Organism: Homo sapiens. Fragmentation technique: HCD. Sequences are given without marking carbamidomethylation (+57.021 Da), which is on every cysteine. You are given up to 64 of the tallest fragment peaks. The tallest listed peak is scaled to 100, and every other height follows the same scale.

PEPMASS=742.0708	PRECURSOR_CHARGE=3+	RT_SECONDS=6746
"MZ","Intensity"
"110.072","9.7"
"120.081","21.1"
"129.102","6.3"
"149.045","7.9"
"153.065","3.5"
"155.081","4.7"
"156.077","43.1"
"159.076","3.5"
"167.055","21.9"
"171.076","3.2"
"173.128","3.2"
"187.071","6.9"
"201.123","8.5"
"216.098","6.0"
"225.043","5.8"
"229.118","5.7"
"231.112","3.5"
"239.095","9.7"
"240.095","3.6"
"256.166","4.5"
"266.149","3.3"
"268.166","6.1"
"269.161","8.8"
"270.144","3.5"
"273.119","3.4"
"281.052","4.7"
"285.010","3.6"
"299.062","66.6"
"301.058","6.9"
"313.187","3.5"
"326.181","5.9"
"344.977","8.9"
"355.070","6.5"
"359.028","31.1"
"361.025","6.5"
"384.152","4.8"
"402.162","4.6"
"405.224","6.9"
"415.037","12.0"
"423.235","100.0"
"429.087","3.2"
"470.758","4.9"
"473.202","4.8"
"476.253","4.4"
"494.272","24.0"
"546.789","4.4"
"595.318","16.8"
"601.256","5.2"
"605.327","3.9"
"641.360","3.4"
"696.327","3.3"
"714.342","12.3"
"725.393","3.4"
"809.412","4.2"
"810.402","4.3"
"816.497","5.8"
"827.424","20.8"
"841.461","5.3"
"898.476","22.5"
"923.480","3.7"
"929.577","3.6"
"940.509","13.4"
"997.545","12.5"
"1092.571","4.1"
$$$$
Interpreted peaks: y1+ = 156.08; y2+ = 269.16; y3+ = 326.18; y4+ = 423.24; y5+ = 494.27; y6+ = 595.32; y8+ = 841.46; y9+ = 898.48; y10+ = 997.55; b2+ = 187.07; b4+ = 402.16; b5+ = 473.20; b6+ = 601.26; b7+ = 714.34; b8+ = 827.42; b9+ = 940.51; y4-H2O+ = 405.22; b4-H2O+ = 384.15; b7-H2O+ = 696.33; b8-H2O+ = 809.41; b8-NH3+ = 810.40; b9-NH3+ = 923.48; a2+ = 159.08; int PG = 155.08; int LS-CO = 173.13; int LS = 201.12; int SQ = 216.10; int VVG = 256.17; int PGL = 268.17; int TAP = 270.14; int AQL = 313.19; imm(H) = 110.07; imm(F) = 120.08
Call: ADSQAQLLLSTVVGVFTAPGLH
Conf.: high, 99%
PTMs: none; Chemical formula: C100H162N26O31; Backbone bonds with an ion: 16 of 21; Precursor neutral mass: 2223.191 Da